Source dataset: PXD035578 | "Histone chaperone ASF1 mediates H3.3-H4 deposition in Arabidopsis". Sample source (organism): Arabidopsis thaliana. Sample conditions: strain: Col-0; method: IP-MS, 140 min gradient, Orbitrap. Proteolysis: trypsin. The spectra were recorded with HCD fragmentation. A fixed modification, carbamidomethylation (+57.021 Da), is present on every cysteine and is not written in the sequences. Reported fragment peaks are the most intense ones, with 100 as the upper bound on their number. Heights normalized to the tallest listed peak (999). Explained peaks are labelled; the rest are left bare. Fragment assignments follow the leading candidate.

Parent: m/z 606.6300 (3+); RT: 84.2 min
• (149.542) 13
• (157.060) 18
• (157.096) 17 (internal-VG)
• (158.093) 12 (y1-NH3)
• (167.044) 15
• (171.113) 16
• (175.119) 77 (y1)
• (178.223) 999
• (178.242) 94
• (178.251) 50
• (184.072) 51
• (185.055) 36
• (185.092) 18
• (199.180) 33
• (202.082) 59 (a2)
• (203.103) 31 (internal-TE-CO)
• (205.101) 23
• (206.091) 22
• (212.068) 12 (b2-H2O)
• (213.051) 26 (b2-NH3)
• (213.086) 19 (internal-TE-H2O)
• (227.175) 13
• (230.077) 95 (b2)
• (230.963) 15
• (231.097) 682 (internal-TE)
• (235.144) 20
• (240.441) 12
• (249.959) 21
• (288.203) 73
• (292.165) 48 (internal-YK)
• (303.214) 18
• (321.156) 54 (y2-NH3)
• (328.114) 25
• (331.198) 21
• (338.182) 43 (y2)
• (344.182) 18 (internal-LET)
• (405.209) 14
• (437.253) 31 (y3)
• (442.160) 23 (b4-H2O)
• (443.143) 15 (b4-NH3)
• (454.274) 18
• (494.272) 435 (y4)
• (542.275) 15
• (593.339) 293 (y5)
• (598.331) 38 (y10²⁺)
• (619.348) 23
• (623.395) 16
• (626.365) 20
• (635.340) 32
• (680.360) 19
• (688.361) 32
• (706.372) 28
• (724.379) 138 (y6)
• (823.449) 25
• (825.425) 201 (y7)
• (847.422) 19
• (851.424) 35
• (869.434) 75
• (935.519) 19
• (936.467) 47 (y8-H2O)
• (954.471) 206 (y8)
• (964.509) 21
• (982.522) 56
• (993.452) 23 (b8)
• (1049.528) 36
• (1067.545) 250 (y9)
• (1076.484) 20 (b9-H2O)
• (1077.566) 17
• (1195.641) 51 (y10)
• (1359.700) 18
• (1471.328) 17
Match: NDTEYKLETMVGVYR, probability 99%
Mods: none
Calculated monoisotopic mass: 1816.8665 Da
Bond coverage: 11 of 14
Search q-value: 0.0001
Protein: Small ribosomal subunit protein eS7y (RPS7B, Q9M885)
Taxon: Arabidopsis thaliana